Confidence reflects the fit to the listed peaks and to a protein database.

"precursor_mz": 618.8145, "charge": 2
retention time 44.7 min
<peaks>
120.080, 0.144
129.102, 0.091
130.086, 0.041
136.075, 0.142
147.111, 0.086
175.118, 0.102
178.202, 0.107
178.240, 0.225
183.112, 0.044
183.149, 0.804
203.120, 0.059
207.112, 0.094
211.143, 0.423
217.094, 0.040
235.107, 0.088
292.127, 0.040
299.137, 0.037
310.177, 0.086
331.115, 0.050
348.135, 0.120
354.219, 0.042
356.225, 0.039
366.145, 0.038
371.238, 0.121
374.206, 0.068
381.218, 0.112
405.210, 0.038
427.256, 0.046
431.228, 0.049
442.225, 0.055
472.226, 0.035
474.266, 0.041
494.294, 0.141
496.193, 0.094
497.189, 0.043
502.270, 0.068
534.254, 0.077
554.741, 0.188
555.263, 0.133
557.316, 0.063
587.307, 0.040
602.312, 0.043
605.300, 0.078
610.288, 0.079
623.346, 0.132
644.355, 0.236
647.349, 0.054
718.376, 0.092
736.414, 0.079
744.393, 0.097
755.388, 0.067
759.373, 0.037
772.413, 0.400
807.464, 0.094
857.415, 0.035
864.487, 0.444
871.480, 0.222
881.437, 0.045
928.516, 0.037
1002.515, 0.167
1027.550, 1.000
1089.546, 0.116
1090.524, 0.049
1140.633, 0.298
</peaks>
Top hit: FSMVQSWPVR 0.99
Modified residues: none
Elemental formula: C57H85N15O14S
Calculated monoisotopic mass: 1235.6121 Da
Precursor error: +1.9 ppm
Backbone bonds with an ion: 8 of 9
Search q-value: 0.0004
From protein: Uncharacterized protein (I4F81_012465, A0ACC3CI98)
Explained peaks:
175.118 y1
371.238 y3
557.316 y4
644.355 y5
772.413 y6
871.480 y7
1002.515 y8
1089.546 y9
235.107 b2
366.145 b3
755.388 y6-NH3
217.094 b2-H2O
348.135 b3-H2O
207.112 a2
610.288 parent-NH3 2+
120.080 immonium F

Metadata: Taxonomy: Pyropia haitanensis. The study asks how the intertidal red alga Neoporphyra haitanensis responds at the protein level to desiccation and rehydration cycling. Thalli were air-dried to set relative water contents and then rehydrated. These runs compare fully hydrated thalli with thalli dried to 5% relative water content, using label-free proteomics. Sample conditions: material: thalli; treatment: desiccation to 5% relative water content. The protease used was trypsin. The instrument was Orbitrap Fusion Lumos, and the fragmentation method was HCD.